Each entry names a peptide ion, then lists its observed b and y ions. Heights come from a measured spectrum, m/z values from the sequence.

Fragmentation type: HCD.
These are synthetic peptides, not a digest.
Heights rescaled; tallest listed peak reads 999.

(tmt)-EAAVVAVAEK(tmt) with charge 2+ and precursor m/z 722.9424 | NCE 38
359.213 559 b1
376.276 769 y1
430.250 529 b2
501.287 939 b3
505.318 320 y2
576.355 509 y3
600.355 999 b4
675.424 370 y4
699.424 679 b5
746.461 579 y5
770.461 669 b6
845.529 430 y6
869.529 320 b7
940.567 120 b8
944.598 200 y7
1015.635 140 y8
1069.609 120 b9
1086.672 150 y9

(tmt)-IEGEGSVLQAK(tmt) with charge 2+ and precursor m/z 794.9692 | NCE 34
343.254 979 b1
376.276 889 y1
447.313 929 y2
472.297 999 b2
529.318 230 b3
575.371 769 y3
658.361 589 b4
688.456 779 y4
715.382 230 b5
787.524 250 y5
802.414 589 b6
874.556 160 y6
901.483 659 b7
931.577 559 y7
1014.567 529 b8
1060.620 90 y8
1117.641 589 y9
1142.625 529 b9
1213.663 300 b10
1246.684 669 y10

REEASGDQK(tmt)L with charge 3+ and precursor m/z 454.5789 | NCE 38
132.102 380 y1
286.151 150 b2
287.135 60 b5^2
415.194 569 b3
486.231 519 b4
489.360 999 y2
573.263 400 b5
615.817 280 b9^2
617.418 120 y3
630.284 569 b6
745.311 769 b7
873.370 70 b8

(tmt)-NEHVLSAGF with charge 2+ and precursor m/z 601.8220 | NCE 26
166.086 122 y1
223.108 235 y2
294.145 92 y3
355.195 979 b4^2
381.177 184 y4
411.737 968 b5^2
455.253 938 b6^2
473.256 61 b2
490.772 438 b7^2
494.261 173 y5
519.282 999 b8^2
593.329 173 y6
610.315 622 b3
709.383 683 b4
822.467 601 b5
909.499 92 b6

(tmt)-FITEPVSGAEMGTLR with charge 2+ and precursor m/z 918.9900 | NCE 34
175.119 333 y1
377.239 814 b1
490.323 518 b2
577.313 333 y5
591.370 370 b3
706.355 37 y6
720.413 814 b4
834.414 111 y8
916.534 185 b6
921.446 148 y9
1003.566 74 b7
1117.567 999 y11
1131.625 74 b9
1246.610 222 y12
1260.667 148 b10
1347.657 518 y13
1391.708 37 b11
1460.741 296 y14

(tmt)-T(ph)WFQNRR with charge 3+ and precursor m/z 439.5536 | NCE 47
166.114 20 y2^2
175.119 999 y1
287.164 40 y4^2
331.220 340 y2
360.699 190 y5^2
453.738 80 y6^2
573.322 30 y4
720.390 20 y5

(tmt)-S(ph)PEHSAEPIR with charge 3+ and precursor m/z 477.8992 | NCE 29
175.119 240 y1
288.203 999 y2
380.665 310 b4^2
385.256 140 y3
397.169 150 b1
405.217 160 y7^2
424.181 130 b5^2
514.298 100 y4
518.265 140 y9^2
524.221 130 b7^2
585.336 200 y5
623.264 190 b3
672.367 350 y6
809.426 30 y7

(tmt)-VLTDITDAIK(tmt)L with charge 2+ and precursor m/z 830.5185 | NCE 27
329.239 679 b1
442.323 360 b2
489.360 390 y2
543.370 210 b3
602.444 140 y3
658.397 799 b4
673.481 719 y4
764.971 999 b10^2
771.481 240 b5
788.508 80 y5
872.529 110 b6
889.556 250 y6
987.556 599 b7
1002.640 480 y7
1058.593 150 b8
1117.667 150 y8
1171.677 170 b9
1218.714 170 y9
1331.798 320 y10

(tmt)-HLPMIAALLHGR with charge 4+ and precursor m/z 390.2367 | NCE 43
175.119 210 y1
184.118 70 b1^2
185.103 110 y3^2
232.140 250 y2
240.660 40 b2^2
241.645 40 y4^2
289.187 170 b3^2
298.187 20 y5^2
333.706 20 y6^2
354.707 70 b4^2
367.229 999 b1
369.199 370 y3
411.249 20 b5^2
480.313 509 b2
482.283 230 y4
577.366 10 b3
595.367 100 y5
666.405 140 y6
708.406 120 b4
737.442 230 y7
821.490 20 b5
850.526 50 y8
981.566 30 y9

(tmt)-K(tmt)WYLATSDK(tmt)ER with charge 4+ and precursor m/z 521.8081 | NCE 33
175.119 619 y1
294.218 370 b1^2
304.162 20 y2
331.213 999 y3^2
387.257 190 b2^2
388.727 40 y4^2
432.243 40 y5^2
468.789 380 b3^2
482.767 50 y6^2
518.285 180 y7^2
525.331 370 b4^2
560.850 310 b5^2
574.827 210 y8^2
587.428 50 b1
594.357 220 b9^3
611.373 100 b6^2
654.889 20 b7^2
656.359 140 y9^2
712.403 370 b8^2
749.399 120 y10^2
964.526 20 y6
1035.563 20 y7

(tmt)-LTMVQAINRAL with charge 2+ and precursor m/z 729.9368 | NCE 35
132.102 60 y1
343.254 939 b1
359.240 90 y3
444.302 370 b2
473.283 100 y4
575.342 559 b3
586.367 100 y5
628.871 769 b9^2
657.404 190 y6
664.390 300 b10^2
674.411 639 b4
785.463 340 y7
802.469 599 b5
873.507 789 b6
884.531 330 y8
986.591 290 b7
1015.572 340 y9
1116.619 999 y10